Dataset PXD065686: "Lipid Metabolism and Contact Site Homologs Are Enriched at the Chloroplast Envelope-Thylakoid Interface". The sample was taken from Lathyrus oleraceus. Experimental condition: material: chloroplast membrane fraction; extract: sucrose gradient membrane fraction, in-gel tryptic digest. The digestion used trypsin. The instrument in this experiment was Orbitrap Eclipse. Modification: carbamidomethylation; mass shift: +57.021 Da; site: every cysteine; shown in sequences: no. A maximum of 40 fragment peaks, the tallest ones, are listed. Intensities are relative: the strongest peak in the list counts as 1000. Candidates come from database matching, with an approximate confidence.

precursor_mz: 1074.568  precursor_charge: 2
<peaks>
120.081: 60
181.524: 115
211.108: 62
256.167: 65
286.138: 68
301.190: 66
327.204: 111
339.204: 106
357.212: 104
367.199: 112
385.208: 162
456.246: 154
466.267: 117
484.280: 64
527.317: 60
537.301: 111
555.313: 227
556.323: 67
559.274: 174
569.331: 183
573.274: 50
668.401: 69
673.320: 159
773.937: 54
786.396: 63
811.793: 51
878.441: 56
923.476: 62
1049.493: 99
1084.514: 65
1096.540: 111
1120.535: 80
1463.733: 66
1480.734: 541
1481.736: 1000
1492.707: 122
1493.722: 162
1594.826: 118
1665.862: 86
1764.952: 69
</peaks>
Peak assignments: y13 (1480.734), b6 (555.313), y5 (559.274), b4 (385.208), y6 (673.320), b5-H2O (466.267), b4-H2O (367.199), internal GVVA (327.204), b6-H2O (537.301), y9 (1096.540), a4 (357.212), b7 (668.401), b3 (286.138), y13-NH3 (1463.733), internal VGV (256.167), b5 (484.280), y7 (786.396), y17-NH3^2+ (923.476), b2-H2O (211.108), a6 (527.317), immonium F (120.081)
Peptide: EVGVVAIPTSVFYLNPEEGK
Confidence: very likely, 90%
Molecular formula: C99H154N22O31
Share of listed intensity explained: 49%
Bond coverage: 9 of 19
Source protein: Aminotransferase class I/classII large domain-containing protein (KIW84_053899, A0A9D4WRM8)